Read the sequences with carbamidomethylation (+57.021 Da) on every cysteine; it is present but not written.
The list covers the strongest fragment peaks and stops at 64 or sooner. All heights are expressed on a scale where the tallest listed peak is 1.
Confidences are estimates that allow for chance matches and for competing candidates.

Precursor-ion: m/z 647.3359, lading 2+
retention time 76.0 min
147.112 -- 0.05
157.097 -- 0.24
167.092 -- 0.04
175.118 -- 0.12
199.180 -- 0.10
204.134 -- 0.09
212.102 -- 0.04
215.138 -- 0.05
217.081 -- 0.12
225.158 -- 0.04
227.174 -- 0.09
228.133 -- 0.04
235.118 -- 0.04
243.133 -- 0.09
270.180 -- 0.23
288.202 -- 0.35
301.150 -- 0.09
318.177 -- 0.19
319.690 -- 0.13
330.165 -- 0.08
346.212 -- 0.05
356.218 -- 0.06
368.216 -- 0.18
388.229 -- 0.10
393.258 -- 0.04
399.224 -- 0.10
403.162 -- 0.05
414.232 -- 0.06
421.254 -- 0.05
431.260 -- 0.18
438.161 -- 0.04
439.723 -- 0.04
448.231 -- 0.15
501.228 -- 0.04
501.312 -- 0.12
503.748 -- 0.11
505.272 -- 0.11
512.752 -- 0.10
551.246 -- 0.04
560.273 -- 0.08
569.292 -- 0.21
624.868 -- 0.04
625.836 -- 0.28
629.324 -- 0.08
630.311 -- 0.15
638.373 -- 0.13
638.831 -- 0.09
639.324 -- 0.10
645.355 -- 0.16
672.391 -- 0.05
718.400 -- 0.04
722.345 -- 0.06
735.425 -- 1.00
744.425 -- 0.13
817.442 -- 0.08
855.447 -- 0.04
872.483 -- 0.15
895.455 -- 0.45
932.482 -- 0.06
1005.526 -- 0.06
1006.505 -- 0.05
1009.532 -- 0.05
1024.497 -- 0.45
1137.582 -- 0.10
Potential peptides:
* [Carbamyl]-LLECPHLNVR: probable
Elemental formula: C55H92N18O16S
Calculated monoisotopic mass: 1292.6659 Da
Precursor mass error: -6.7 ppm
Matched intensity: 54%
Cleavages seen: 8 of 9
Protein match: Importin-4 (IPO4, Q8TEX9)
Residues: 705-714
Species: Homo sapiens
Fragment assignments: 735.425 y6 | 895.455 y7 | 1024.497 y8 | 157.097 b1 | 270.180 b2 | 569.292 y9(2+) | 368.216 y6(2+) | 448.231 y7(2+) | 638.373 y5 | 319.690 y5(2+) | 501.312 y4 | 175.118 y1 | 503.748 y8-H2O(2+) | 388.229 y3 | 1137.582 y9 | 512.752 y8(2+) | 399.224 b3 | 243.133 int LE | 638.831 parent-NH3(2+) | 215.138 int LE-CO | 403.162 int LEC | 235.118 int PH | 228.133 int LN | 718.400 y6-NH3

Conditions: The biological source of the sample is Homo sapiens. The sample: strain: NB4; material: cells; medium: RPMI-1640; method: label-free nanoLC-MS/MS, Q Exactive, Top10 HCD. Enzymatic digestion was performed using trypsin. Precursor fragmentation: HCD.